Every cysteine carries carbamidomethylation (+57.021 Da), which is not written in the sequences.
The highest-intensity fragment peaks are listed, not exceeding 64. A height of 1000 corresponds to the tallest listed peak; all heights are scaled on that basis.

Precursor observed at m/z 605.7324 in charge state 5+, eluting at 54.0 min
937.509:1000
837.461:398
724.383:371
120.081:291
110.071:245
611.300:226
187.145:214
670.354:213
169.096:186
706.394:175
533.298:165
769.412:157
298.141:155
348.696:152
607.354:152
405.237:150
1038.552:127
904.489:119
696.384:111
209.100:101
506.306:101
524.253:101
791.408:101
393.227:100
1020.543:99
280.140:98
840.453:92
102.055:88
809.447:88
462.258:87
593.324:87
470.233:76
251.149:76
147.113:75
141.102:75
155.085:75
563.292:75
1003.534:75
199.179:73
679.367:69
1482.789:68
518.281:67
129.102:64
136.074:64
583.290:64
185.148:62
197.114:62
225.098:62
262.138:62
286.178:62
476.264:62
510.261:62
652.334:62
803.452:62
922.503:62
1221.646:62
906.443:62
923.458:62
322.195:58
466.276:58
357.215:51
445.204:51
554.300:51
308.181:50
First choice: LLSHCLLVTLAAHLPAEFTPAVHASLDK (prob. 99%)
Formula: C138H222N36O38S | Theoretical neutral mass: 3023.6266 Da | Error: -0.3 ppm | Matched intensity: 68% | Bond coverage: 14 of 27 | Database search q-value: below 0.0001 | Organism: Homo sapiens | Stretches of unproven order: L1-S3, H4-C5, V8-E17, S25-L26
Fragment assignments: 102.06: imm. E; 110.07: imm. H; 120.08: imm. F; 129.10: y1-H2O; 141.10: internal PA-CO; 147.11: y1; 169.10: internal PA; 199.18: a2; 225.10: internal SH; 251.15: internal HL; 262.14: y2; 280.14: internal AAH; 286.18: internal TLA; 298.14: internal PAE; 357.22: y3-H2O; 393.23: internal LAAH; 462.26: y4; 476.26: internal PAVHA; 533.30: y5; 563.29: internal PAVHAS; 593.32: y11++; 611.30: b5; 652.33: y6-H2O; 670.35: y6; 696.38: a6; 706.39: b13-H2O++; 724.38: b6; 769.41: y7; 837.46: b7; 840.45: y8; 904.49: y25+++; 937.51: y9; 1020.54: y10-H2O; 1038.55: y10

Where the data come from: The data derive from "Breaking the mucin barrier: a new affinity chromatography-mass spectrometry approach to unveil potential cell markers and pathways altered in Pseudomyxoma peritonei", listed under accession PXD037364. The study covers Homo sapiens and Trypanosoma cruzi cruzi. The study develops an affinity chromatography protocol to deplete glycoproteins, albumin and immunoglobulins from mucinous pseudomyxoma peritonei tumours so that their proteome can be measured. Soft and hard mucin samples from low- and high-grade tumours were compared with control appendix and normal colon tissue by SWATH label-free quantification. The peptides come from proteins digested with trypsin. The spectra were recorded on TripleTOF 6600.